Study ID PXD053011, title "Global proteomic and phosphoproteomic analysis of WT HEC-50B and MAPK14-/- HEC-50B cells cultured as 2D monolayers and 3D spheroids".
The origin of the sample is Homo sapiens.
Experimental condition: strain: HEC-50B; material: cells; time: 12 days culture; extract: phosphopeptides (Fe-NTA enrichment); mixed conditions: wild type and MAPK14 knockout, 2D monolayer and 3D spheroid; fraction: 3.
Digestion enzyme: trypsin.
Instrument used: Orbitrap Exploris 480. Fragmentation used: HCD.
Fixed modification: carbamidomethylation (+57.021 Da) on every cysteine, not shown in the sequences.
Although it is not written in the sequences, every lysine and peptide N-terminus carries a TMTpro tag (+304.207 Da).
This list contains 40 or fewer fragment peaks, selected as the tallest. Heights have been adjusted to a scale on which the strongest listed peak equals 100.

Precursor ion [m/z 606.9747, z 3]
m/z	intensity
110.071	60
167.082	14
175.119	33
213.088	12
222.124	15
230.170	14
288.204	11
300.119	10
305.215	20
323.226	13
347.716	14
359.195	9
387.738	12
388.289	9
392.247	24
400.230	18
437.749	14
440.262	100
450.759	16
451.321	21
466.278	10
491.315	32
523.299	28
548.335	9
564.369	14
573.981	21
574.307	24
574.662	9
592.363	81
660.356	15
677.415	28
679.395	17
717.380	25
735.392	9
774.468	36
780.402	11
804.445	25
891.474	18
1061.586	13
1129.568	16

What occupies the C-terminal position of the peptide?
Arginine, R.

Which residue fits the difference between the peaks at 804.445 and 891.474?
The step is 87.029; serine (S) has residue mass 87.032 and matches it.

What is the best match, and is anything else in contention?
SVTPDSLGHT(ph)PPAR
Match probability: 99%

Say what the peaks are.
175.12: y1+ | 440.26: y4+ | 392.25: b1+ | 491.32: b2+ | 592.36: b3+ | 804.45: b5+ | 891.47: b6+ | 1061.59: b8+ | 523.30: y5-H3PO4+ | 660.36: y6-H3PO4+ | 717.38: y7-H3PO4+ | 359.20: y7-H3PO4++ | 1129.57: y11-H3PO4+ | 564.37: a3+ | 213.09: internal PD | 300.12: internal PDS | 110.07: imm(H) | 305.22: whole tag

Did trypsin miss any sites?
No, none.

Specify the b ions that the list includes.
b1, b2, b3, b5, b6 and b8.